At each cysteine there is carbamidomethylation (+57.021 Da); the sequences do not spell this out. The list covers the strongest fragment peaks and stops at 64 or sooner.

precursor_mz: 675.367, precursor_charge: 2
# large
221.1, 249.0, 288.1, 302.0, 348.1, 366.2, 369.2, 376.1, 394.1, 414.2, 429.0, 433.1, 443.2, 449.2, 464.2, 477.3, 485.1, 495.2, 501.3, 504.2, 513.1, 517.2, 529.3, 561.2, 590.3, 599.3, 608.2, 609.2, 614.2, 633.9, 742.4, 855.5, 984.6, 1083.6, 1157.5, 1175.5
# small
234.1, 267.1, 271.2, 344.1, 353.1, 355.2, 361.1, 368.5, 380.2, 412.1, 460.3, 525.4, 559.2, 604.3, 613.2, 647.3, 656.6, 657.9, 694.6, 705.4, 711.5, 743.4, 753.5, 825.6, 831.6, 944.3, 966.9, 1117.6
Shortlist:
#1 EHVEIKPQVDR	99%
Mods: none
Elemental formula: C58H96N18O19
Monoisotopic mass: 1348.7099 Da
Matched intensity: 55%
Bond coverage: 7 of 10
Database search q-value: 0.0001
Neutral mass: 1348.719 Da
Residues the ladder does not order: E1-H2, Q8-D10
Peak annotations: b2-H2O = 249.0, b2 = 267.1, b3-H2O = 348.1, b3 = 366.2, b4-H2O = 477.3, b4 = 495.2, y4 = 517.2, b5-H2O = 590.3, b5 = 608.2, y5 = 614.2, y6 = 742.4, y6 iso1 = 743.4, y7 = 855.5, y8 = 984.6, y9 = 1083.6, b10-H2O = 1157.5, b10 = 1175.5

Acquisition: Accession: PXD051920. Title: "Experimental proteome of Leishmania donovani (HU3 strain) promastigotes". The sample was obtained from Leishmania donovani. Sample conditions: strain: HU3; material: promastigote cells; time: mid-logarithmic growth phase; medium: RPMI with 10% fetal bovine serum and hemin. Protein cleavage by trypsin. Spectra from LTQ Orbitrap Velos. Fragment tolerance: 0.5 m/z.